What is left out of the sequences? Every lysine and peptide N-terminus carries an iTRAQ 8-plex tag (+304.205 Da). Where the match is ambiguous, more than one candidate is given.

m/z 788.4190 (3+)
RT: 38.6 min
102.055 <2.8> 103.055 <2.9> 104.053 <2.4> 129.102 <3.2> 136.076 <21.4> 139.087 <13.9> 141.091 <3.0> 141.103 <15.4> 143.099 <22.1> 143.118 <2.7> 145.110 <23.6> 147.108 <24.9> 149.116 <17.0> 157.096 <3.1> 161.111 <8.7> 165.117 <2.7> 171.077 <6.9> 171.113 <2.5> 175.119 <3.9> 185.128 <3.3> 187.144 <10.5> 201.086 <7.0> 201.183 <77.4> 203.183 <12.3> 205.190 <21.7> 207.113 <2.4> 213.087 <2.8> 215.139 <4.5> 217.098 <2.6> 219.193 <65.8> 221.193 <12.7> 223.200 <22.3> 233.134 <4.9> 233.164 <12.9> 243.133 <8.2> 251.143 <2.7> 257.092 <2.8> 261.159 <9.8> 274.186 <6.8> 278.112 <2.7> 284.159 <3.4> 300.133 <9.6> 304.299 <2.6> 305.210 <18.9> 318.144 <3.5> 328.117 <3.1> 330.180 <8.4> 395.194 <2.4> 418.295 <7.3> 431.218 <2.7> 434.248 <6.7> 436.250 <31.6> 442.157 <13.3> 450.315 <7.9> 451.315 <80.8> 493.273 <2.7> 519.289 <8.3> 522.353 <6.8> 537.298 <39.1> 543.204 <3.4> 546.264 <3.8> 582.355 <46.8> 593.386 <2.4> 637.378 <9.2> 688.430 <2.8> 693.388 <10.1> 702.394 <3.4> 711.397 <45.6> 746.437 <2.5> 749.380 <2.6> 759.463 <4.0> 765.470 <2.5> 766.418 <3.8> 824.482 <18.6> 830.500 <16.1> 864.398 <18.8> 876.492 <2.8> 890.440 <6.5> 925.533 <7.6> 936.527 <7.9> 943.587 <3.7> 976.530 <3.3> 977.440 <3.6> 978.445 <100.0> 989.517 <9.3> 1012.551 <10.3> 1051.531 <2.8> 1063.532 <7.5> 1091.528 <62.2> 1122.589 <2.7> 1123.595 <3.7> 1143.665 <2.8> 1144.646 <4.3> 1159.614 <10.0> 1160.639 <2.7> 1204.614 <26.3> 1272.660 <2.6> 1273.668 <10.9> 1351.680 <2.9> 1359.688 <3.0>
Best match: MTPDDNILFSTLEMK
ID confidence: confident, 99%
Other candidates: none in contention
Mods: only the fixed ones
Monoisotopic mass: 2362.2374 Da
Mass error: -0.9 ppm
Share of listed intensity explained: 49%
Observed mass: 2362.235 Da
Order not shown by the fragments: P3-D4
Explained peaks: 451.32 is y1 +K; 582.36 is y2 +M; 711.40 is y3 +E; 824.48 is y4 +L; 925.53 is y5 +T; 1012.55 is y6 +S; 436.25 is b1 +M; 537.30 is b2 +T; 749.38 is b4 +PD; 864.40 is b5 +D; 978.45 is b6 +N; 1091.53 is b7 +I; 1204.61 is b8 +L; 1351.68 is b9 +F; 693.39 is y3-H2O; 519.29 is b2-H2O; 1063.53 is a7; 187.14 is internal-TL-CO; 213.09 is internal-PD; 215.14 is internal-TL; 233.16 is internal-LF-CO; 243.13 is internal-LE; 261.16 is internal-LF; 442.16 is internal-PDDN; 102.06 is Imm-E; 104.05 is Imm-M; 305.21 is tag ion

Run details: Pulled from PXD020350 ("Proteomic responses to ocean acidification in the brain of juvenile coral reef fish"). Organism of origin: Acanthochromis polyacanthus. Proteins were digested with trypsin. Measurements were performed with Q Exactive HF as the instrument.